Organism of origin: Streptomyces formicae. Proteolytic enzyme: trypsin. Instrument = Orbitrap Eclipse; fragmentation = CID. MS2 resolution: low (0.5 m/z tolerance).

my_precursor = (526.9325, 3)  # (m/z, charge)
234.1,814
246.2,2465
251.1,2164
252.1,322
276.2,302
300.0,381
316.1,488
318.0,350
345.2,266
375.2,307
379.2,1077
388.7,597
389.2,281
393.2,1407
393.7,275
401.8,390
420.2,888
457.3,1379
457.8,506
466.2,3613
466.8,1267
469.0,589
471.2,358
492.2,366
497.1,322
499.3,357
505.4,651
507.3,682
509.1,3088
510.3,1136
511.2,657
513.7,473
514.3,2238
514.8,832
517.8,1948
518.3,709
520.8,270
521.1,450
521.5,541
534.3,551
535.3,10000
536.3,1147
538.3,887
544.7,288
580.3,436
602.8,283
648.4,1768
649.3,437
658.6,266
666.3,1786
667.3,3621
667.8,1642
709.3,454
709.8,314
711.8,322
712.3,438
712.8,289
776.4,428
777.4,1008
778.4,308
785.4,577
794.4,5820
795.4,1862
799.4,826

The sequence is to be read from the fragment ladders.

With m/z 526.9325 and charge 3+, the precursor has a neutral mass of 1577.776 Da.

y ions read from the C-terminal end; the starting point is water plus a proton (19.018):
y2 246.2: +227.2 = possibly A + R, or L/I + N, or Q + V (order not shown)
y3 375.2: +129.0 = E
y4 538.3: +163.1 = Y
y5 666.3: +128.0 = Q
y6 794.4: +128.1 = Q
Mass difference, last y ion to MH+: 784.4 = a stretch of undetermined residues

Take a proton (1.007) as the start and read the b series from the N-terminus:
b1 420.2: +419.2 = D with the terminal +304.21
b2 535.3: +115.1 = D
b3 648.4: +113.1 = L/I
b4 785.4: +137.0 = H

From these steps alone: (tmtpro)-DDLHQQYE[gap 227.2]. L is written for L/I.

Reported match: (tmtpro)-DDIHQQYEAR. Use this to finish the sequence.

227.2 = AR (calculated 227.138)
The whole peptide comes to 1577.776 Da, against 1577.776 measured.

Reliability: 99%
Fragment matches: 246.2 -> y2, 375.2 -> y3, 393.2 -> b4²⁺, 420.2 -> b1, 457.3 -> b5²⁺ or y7-H2O²⁺, 466.2 -> y7²⁺, 507.3 -> a2, 535.3 -> b2, 536.3 -> b2 13C, 538.3 -> y4, 580.3 -> y9²⁺, 602.8 -> b7²⁺, 648.4 -> b3, 666.3 -> y5, 667.3 -> b8²⁺, 777.4 -> y6-NH3, 778.4 -> y6-NH3 13C, 785.4 -> b4, 794.4 -> y6, 795.4 -> y6 13C